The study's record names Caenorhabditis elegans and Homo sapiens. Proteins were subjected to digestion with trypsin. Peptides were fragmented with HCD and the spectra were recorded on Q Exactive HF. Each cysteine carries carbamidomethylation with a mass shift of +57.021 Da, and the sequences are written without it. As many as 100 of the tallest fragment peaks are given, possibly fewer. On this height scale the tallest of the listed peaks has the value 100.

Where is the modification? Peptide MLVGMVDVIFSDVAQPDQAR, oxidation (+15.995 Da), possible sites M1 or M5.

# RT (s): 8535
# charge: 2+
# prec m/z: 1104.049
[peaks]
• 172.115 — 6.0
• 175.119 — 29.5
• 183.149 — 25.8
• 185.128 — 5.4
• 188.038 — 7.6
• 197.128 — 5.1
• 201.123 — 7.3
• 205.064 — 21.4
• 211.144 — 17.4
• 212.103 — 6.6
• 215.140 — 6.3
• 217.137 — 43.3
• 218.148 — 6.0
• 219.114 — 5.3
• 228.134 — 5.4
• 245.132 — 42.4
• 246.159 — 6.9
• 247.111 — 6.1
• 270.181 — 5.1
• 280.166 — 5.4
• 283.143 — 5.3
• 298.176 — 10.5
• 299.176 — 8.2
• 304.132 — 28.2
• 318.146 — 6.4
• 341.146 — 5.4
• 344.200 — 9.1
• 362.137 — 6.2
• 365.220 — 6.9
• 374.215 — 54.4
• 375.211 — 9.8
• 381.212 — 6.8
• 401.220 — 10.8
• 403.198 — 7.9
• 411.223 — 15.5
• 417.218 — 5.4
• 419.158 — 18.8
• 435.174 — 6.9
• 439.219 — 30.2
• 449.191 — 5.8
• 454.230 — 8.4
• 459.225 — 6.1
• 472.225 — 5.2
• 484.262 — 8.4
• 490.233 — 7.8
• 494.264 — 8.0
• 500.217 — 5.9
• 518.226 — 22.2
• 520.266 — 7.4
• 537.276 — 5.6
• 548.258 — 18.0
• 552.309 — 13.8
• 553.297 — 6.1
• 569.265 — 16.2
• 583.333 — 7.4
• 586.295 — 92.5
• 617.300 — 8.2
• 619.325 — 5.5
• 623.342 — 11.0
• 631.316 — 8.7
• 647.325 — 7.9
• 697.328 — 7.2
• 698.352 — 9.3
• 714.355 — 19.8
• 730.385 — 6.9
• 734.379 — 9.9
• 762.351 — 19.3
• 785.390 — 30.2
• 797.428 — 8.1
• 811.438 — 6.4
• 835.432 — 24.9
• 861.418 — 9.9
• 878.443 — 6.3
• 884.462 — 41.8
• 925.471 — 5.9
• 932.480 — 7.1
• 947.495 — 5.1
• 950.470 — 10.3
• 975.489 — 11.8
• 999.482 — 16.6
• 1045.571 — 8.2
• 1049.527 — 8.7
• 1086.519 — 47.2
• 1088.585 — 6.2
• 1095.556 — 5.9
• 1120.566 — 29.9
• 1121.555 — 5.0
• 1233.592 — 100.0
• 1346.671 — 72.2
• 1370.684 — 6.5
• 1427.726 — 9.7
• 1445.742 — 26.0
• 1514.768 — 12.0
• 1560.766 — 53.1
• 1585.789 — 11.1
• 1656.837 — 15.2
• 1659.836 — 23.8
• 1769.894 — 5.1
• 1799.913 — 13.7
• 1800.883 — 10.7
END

The peptide is MLVGM[Oxidation]VDVIFSDVAQPDQAR; the site is M5. b2 at 245.132, b3 at 344.200 and b4 at 401.220 will fit M5 but will not fit M1.

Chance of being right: 99%
Matched peaks: 175.119 y1 +R, 246.159 y2 +A, 374.215 y3 +Q, 586.295 y5 +PD, 714.355 y6 +Q, 785.390 y7 +A, 884.462 y8 +V, 999.482 y9 +D, 1086.519 y10 +S, 1233.592 y11 +F, 617.300 y11^2, 1346.671 y12 +I, 1445.742 y13 +V, 1560.766 y14 +D, 1659.836 y15 +V, 245.132 b2 +ML, 344.200 b3 +V, 401.220 b4 +G, 548.258 b5 +M[Oxidation], 647.325 b6 +V, 762.351 b7 +D, 861.418 b8 +V, 569.265 y5-NH3, 697.328 y6-NH3, 1427.726 y13-H2O, 484.262 b5-CH4SO, 698.352 b7-CH4SO, 797.428 b8-CH4SO, 217.137 a2, 520.266 a5, 205.064 internal GM[Oxidation], 219.114 internal M[Oxidation]V-CO, 247.111 internal M[Oxidation]V, 270.181 internal LVG, 304.132 internal VGM[Oxidation], 341.146 internal QPD, 362.137 internal M[Oxidation]VD, 403.198 internal VGM[Oxidation]V, 417.218 internal LVGM[Oxidation], 419.158 internal GM[Oxidation]VD